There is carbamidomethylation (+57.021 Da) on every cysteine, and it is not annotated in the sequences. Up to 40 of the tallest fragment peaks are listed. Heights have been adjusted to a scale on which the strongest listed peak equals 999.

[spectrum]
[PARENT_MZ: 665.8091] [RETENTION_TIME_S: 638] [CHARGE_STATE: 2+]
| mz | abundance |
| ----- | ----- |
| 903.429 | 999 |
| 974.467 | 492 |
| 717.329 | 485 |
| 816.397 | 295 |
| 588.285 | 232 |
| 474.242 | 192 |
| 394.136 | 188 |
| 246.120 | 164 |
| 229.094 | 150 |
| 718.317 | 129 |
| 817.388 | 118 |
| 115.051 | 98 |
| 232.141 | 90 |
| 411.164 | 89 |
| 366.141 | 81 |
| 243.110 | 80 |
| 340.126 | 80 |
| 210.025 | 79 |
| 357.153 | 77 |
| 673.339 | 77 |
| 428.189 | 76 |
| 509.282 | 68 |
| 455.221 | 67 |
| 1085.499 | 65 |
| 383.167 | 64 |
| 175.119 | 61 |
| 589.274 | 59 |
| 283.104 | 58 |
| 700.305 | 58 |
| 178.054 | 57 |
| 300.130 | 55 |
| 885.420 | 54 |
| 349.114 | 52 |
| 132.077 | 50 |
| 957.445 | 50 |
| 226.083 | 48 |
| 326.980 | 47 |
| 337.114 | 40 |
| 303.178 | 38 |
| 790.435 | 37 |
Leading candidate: GGNQASVENGNAGR (99%)
Mods: none | Precursor mass error: +1.1 ppm | Share of listed intensity explained: 72% | Cleavages seen: 11 of 13 | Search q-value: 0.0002 | Source protein: Extracellular superoxide dismutase [Cu-Zn] (SOD3, P08294) | Protein positions: 190-203 | Precursor neutral mass: 1329.604 Da | Order not fixed by the main ion series: G10-N11
What each peak is:
m/z 175.119: y1
m/z 232.141: y2
m/z 303.178: y3
m/z 474.242: y5
m/z 588.285: y6
m/z 717.329: y7
m/z 816.397: y8
m/z 903.429: y9
m/z 974.467: y10
m/z 115.051: b2
m/z 229.094: b3
m/z 357.153: b4
m/z 428.189: b5
m/z 700.305: y7-NH3
m/z 885.420: y9-H2O
m/z 957.445: y10-NH3
m/z 1085.499: y11-NH3
m/z 340.126: b4-NH3
m/z 411.164: b5-NH3
m/z 243.110: internal-NQ
m/z 300.130: internal-GNQ

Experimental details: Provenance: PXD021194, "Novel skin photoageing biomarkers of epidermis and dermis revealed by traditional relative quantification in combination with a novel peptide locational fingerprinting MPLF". Sample: Homo sapiens. Protease: trypsin. Analysis was carried out on Q Exactive.